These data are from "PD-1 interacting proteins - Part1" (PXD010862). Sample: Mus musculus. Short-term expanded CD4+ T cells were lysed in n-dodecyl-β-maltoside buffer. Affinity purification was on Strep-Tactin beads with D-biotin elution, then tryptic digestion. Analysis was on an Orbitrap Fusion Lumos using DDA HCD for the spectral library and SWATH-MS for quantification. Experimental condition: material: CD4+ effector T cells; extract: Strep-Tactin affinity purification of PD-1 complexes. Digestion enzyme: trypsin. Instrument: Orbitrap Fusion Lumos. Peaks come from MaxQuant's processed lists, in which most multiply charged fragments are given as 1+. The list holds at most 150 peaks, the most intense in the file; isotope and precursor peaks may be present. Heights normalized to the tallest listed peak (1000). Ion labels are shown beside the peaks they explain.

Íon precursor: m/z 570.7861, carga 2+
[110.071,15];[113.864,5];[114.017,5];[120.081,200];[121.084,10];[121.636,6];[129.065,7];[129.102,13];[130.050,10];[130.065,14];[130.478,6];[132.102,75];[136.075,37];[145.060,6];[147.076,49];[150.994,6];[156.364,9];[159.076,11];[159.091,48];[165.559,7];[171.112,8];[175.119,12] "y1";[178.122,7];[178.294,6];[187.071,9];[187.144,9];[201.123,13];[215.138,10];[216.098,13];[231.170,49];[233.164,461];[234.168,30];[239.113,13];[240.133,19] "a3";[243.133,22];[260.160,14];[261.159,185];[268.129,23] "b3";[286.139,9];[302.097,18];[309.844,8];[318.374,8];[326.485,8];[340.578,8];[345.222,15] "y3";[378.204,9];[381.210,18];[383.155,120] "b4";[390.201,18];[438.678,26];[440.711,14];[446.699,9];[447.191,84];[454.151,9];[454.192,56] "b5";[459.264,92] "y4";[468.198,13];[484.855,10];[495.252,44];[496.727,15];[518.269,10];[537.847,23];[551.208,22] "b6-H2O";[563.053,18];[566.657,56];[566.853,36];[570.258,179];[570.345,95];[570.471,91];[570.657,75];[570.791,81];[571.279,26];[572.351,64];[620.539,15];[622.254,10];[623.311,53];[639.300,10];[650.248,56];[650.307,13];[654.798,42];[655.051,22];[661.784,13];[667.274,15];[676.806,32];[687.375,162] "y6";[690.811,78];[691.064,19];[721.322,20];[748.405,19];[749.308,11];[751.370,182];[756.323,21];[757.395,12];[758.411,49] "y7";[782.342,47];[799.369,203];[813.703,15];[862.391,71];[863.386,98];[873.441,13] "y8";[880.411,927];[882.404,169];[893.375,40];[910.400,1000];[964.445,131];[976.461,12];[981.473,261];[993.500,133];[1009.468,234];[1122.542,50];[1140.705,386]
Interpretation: Q[Ammonia-loss]GVDADINGLR
Conf.: 0.40
Could also be: FLENYDAIR [0.10]
Different peptides fit this precursor.
Precursor neutral mass: 1139.558 Da